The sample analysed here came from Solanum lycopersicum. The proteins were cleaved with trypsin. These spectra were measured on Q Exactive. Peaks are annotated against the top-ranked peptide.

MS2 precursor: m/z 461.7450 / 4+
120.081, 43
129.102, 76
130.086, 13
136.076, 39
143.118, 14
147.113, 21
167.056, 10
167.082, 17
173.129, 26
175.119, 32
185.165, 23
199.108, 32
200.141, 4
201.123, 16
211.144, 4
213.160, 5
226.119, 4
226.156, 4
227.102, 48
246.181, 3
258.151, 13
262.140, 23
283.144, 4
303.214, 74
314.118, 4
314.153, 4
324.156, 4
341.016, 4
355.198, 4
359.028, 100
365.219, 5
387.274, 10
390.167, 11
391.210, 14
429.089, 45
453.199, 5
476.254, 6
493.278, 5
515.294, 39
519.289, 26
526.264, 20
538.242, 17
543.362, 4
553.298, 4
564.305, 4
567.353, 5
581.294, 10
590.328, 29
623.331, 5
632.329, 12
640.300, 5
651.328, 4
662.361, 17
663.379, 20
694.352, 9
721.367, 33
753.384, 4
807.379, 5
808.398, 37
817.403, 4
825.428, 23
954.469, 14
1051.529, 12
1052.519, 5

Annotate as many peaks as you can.
175.119: y1 +R, 303.214: y2 +K, 515.294: y4 +PD, 258.151: y4²⁺, 662.361: y5 +F, 825.428: y6 +Y, 954.469: y7 +E, 1051.529: y8 +P, 526.264: y8²⁺, 213.160: b2 +IV, 567.353: b5 +KPE, 808.398: y6-NH3, 211.144: b4-NH3²⁺, 185.165: a2, 324.156: int. PEP, 355.198: int. KPE, 390.167: int. PEY, 453.199: int. PEPE, 120.081: imm(F), 136.076: imm(Y)

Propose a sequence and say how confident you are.
IVKPEPEPEYFPDKR
P(correct): 99%

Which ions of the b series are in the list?
b2 and b5.

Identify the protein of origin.
Uncharacterized protein (LOC101248476, A0A3Q7G5Q7), residues 77 to 91.

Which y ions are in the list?
y1, y2, y4, y5, y6, y7 and y8.